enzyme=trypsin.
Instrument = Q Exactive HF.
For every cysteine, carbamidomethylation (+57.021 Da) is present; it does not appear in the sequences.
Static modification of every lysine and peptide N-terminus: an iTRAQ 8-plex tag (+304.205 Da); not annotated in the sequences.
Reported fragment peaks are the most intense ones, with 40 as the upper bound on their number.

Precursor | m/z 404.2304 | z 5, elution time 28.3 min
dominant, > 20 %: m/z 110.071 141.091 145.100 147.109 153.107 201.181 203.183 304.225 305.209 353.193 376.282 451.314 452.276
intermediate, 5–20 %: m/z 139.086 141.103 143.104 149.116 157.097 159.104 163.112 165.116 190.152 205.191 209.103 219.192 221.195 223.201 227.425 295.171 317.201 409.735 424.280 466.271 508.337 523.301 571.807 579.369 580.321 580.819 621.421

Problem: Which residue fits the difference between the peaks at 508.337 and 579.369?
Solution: The residue mass of alanine (A) is 71.037, which matches the gap of 71.032.

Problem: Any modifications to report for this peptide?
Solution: No modifications to list.

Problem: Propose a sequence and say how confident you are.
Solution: REDLLNNAAHAGK
Confidence in the match: 0.99
Alternative assignments: n/a

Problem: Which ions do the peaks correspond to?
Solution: 451.31: y1, 508.34: y2, 579.37: y3, 353.19: b3^2, 409.74: b4^2, 466.27: b5^2, 523.30: b6^2, 580.32: b7^2, 571.81: b7-NH3^2, 110.07: imm. H, 305.21: intact tag, 580.82: b7^2 iso1